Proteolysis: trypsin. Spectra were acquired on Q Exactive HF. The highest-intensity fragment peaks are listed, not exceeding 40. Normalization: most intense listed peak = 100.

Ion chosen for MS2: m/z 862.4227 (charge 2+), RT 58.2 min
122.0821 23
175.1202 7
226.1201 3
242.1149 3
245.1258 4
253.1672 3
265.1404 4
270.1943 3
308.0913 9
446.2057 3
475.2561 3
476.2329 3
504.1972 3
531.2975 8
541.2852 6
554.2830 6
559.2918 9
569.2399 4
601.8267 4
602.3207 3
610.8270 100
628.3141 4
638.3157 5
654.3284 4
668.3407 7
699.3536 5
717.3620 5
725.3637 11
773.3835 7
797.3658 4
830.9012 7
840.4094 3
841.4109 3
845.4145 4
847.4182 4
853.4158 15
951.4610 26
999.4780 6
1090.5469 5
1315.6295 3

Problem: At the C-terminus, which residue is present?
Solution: R (arginine).

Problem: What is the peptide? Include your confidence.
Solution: STAEDIRPEASASFSR
Probability: 0.99
Next best: none

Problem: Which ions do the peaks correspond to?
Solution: y11(2+) = 610.8270; y9 = 951.4610; parent-18(2+) = 853.4158; y7 = 725.3637; b7 = 773.3835; y1 = 175.1202; y12(2+) = 668.3407; b9 = 999.4780; y10(2+) = 554.2830; y11-18(2+) = 601.8267; y2-17 = 245.1258; y6 = 654.3284; int IR = 270.1943; b13 = 1315.6295; b5 = 504.1972; y9(2+) = 476.2329; b3-18 = 242.1149

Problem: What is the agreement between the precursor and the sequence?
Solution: Compared with the calculated m/z (862.4159), the error amounts to +7.9 ppm.